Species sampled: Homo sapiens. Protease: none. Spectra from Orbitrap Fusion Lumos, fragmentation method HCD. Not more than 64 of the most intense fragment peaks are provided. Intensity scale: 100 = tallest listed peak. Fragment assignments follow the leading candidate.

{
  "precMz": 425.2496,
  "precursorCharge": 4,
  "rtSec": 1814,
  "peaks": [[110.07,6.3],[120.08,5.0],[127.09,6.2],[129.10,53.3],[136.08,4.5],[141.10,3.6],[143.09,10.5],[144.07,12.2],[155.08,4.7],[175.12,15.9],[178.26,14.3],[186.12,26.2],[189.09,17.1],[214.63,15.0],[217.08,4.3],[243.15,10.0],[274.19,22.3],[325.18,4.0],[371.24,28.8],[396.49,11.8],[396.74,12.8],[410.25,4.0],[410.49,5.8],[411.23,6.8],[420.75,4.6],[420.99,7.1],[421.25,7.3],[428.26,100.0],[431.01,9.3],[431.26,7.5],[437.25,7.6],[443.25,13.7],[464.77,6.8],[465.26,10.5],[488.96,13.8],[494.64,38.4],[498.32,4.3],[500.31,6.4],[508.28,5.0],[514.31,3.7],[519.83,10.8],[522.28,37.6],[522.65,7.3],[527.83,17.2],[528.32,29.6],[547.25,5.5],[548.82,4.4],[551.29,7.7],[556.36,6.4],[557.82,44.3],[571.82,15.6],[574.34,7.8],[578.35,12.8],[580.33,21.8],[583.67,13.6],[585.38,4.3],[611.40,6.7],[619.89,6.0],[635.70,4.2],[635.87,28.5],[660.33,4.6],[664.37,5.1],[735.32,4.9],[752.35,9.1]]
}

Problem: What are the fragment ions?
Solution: y1 175.12, y2 274.19, y3 371.24, y3 2+ 186.12, y4 428.26, y4 2+ 214.63, y5 556.36, y9 2+ 519.83, y11 2+ 619.89, y13 3+ 494.64, y14 3+ 528.32, y14 4+ 396.49, b2 217.08, b5 547.25, b6 660.33, b8 2+ 465.26, b9 2+ 522.28, b10 2+ 571.82, b11 2+ 635.87, b12 2+ 664.37, b12 3+ 443.25, y4-NH3 411.23, a2 189.09, p-H2O 4+ 420.75, p-NH3 4+ 420.99, GP-CO internal 127.09, GP internal 155.08, RNVK internal 498.32, y14 4+ isotope 396.74, p-NH3 4+ isotope 421.25

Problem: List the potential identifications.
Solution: DTSRSIIRNVKGPVR (99%)